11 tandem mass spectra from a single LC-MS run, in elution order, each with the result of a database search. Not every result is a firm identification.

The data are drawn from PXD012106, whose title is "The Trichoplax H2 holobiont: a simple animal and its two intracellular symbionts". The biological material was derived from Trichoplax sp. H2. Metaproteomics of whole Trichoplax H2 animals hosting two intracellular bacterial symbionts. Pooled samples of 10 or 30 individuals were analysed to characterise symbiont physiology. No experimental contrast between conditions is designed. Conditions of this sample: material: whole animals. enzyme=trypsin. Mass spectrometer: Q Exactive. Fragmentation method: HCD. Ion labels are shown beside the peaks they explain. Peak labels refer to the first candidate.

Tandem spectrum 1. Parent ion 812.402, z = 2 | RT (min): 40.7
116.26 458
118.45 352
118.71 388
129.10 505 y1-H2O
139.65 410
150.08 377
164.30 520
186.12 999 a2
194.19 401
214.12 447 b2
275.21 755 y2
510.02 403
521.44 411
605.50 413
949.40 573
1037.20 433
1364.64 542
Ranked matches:
- NVDSNDKLYGQDKK [toss-up, 60%]

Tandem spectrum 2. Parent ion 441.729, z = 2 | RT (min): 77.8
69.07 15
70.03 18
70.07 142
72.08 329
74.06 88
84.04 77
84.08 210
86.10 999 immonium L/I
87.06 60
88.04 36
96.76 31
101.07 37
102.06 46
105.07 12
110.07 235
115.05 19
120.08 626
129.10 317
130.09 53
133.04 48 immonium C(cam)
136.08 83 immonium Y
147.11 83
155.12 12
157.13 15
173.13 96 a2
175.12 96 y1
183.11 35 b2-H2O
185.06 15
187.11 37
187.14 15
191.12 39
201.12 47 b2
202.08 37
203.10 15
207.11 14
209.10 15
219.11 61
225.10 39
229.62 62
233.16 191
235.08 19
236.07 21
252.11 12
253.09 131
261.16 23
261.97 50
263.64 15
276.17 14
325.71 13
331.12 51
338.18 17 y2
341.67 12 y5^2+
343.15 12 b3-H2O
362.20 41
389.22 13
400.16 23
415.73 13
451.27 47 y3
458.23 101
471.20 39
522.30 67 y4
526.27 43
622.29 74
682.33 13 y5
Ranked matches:
- LSC[+57.0215]ALYR [very likely, 95%]
Chemical formula: C38H63N11O11S
Calculated monoisotopic mass: 881.4429 Da
Protein: Laminin G domain-containing protein (TRIADDRAFT_5406, B3S8J9)

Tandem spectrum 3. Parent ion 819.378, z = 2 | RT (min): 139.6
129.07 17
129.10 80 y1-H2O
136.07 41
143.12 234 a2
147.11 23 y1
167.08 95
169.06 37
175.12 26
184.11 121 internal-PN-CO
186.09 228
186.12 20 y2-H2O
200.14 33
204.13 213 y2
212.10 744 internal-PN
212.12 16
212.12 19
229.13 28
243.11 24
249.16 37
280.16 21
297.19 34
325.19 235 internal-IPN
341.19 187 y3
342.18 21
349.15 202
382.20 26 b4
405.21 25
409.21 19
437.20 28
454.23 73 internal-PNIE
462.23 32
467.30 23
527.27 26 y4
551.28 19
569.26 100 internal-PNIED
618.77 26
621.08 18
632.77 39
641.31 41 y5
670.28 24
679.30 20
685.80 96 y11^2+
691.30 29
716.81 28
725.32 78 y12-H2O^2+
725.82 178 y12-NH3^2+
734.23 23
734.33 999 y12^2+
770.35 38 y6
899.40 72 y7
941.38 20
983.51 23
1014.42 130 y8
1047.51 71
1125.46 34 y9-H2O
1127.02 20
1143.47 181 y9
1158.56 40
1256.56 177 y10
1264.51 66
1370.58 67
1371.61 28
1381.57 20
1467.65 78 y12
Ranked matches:
- GIPNIEDEENWHGK [near certain, 99%]
Chemical formula: C71H104N20O25
Calculated monoisotopic mass: 1636.7481 Da
Protein: Transketolase (TRIADDRAFT_37809, B3S0U4)

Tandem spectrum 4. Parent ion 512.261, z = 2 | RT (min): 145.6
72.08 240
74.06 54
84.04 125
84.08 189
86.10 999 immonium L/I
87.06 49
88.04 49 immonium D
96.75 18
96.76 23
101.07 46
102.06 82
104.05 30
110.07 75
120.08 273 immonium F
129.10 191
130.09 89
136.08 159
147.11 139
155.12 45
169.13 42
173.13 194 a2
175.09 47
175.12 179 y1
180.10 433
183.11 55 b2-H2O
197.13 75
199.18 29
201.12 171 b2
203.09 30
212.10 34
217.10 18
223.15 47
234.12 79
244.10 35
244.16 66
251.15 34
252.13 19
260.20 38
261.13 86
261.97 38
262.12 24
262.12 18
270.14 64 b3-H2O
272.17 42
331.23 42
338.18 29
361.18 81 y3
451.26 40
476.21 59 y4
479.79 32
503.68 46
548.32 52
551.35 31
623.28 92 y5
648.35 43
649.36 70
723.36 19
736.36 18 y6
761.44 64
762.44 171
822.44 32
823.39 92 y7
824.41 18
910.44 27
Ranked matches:
- LSSLFDADR [near certain, 99%]
Chemical formula: C44H70N12O16
Calculated monoisotopic mass: 1022.5033 Da
Protein: peptidylprolyl isomerase (TRIADDRAFT_53397, B3RP42)

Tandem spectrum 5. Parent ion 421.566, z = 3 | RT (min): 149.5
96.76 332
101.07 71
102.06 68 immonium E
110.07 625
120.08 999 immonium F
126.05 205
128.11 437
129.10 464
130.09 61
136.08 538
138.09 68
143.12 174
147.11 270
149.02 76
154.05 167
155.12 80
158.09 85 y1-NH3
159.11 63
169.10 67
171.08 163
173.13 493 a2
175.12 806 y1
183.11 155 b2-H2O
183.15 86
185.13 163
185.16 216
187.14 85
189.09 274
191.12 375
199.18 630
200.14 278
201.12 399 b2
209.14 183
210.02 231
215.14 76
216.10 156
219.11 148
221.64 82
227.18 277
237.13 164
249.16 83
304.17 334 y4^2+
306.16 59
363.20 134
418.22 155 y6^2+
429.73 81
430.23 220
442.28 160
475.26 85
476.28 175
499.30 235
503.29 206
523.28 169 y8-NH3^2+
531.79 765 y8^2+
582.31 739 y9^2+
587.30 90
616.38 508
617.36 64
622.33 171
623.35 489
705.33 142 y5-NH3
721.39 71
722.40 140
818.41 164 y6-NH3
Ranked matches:
- VTNLLDRFER [near certain, 99%]
Chemical formula: C55H91N17O17
Calculated monoisotopic mass: 1261.6779 Da
Protein: Charged multivesicular body protein 1b (TRIADDRAFT_25769, B3RWI8)

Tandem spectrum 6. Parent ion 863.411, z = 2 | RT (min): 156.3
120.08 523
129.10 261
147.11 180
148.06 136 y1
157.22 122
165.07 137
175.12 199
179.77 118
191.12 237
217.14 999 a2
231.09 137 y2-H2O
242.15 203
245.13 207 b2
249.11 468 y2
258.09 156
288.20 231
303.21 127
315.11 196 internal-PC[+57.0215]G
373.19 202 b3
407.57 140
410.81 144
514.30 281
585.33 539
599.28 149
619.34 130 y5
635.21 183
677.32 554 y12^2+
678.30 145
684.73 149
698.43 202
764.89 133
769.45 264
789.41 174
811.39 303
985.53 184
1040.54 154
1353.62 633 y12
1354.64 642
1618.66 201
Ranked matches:
- MLQPC[+57.0215]GPPPEKLETE [very likely, 90%]
Chemical formula: C74H120N18O25S2
Calculated monoisotopic mass: 1724.8113 Da
Protein: Splicing factor 3B subunit 5 (TRIADDRAFT_20490, B3RPW7)

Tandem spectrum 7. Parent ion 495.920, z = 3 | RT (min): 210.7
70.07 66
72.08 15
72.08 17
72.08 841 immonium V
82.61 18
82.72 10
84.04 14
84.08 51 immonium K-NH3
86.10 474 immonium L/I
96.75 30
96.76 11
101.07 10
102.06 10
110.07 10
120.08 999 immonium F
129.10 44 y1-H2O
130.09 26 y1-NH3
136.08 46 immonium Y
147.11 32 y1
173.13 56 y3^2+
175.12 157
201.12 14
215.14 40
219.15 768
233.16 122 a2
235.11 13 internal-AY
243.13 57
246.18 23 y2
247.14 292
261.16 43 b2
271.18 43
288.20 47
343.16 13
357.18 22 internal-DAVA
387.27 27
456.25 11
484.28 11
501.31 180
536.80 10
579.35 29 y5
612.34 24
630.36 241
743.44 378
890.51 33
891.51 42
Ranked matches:
- IFNC[+57.0215]SDAVAYVVK [very likely, 90%]
Chemical formula: C67H104N16O20S
Calculated monoisotopic mass: 1484.7334 Da
Protein: Acyl carrier protein (TRIADDRAFT_35520, B3RPT6)
Likely also present: VFLENVIR (2+, m/z 495.29): 175.12 y1, 247.14 b2, 288.20 y2, 387.27 y3, 501.31 y4, 630.36 y5, 743.44 y6, 890.51 y7

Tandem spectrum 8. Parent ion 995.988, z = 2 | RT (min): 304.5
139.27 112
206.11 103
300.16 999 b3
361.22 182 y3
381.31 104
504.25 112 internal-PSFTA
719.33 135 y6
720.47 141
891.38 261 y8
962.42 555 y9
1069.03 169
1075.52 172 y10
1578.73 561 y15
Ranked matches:
- ADLIPSFTALAGDDQDSVR [very likely, 90%]
Chemical formula: C85H135N23O32
Calculated monoisotopic mass: 1989.9643 Da
Protein: Phosphatase PP2A regulatory subunit A/Splicing factor 3B subunit 1-like HEAT repeat domain-containing protein (TRIADDRAFT_35913, B3RW79)

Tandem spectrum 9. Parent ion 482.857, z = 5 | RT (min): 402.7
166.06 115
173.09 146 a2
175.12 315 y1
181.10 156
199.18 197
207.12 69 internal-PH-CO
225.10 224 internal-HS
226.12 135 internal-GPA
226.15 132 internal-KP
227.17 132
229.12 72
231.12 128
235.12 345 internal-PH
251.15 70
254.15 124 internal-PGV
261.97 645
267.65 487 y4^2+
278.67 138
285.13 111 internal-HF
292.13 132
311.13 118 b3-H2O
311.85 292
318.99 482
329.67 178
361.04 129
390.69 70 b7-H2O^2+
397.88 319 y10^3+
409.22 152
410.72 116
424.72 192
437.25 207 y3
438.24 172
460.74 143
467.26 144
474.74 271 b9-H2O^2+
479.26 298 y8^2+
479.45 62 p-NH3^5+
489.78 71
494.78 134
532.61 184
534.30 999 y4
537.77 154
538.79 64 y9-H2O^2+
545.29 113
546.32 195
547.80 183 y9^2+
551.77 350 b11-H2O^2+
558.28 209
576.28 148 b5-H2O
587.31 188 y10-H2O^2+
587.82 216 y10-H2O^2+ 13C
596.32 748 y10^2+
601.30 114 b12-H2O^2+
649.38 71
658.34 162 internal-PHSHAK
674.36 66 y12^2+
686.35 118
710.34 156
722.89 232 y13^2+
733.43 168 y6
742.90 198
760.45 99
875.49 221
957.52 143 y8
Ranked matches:
- EAQKHFGPAPGVPHSHAKPYVR [very likely, 90%]
Chemical formula: C110H164N34O28
Calculated monoisotopic mass: 2409.2454 Da
Protein: Large ribosomal subunit protein uL15/eL18 domain-containing protein (TRIADDRAFT_52962, B3RMX6)

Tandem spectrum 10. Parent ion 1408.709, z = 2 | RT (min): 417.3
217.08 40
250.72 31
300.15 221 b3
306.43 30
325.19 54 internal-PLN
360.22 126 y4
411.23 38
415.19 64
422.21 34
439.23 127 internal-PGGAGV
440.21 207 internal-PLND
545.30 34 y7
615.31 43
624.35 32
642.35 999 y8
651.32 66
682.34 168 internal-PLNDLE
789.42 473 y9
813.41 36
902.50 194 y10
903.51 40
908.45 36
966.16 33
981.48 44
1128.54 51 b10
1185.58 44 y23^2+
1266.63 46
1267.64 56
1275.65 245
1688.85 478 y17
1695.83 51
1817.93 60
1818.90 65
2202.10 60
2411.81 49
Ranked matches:
- GEIFPLNDLEPENFDAIIFPGGAGVGK [very likely, 90%]
Chemical formula: C130H194N30O40
Calculated monoisotopic mass: 2815.4069 Da
Protein: DJ-1/PfpI domain-containing protein (TRIADDRAFT_58499, B3S2V9)

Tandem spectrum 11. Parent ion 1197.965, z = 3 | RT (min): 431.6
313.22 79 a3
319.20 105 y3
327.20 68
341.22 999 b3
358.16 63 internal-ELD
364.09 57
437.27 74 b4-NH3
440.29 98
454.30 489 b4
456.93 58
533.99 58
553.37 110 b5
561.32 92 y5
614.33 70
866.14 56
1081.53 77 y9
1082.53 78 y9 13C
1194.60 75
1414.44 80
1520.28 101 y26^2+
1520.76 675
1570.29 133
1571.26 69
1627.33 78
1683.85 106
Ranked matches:
- NLLLVPIAFTSDHIETLYELDIEYIDELATK [toss-up, 60%]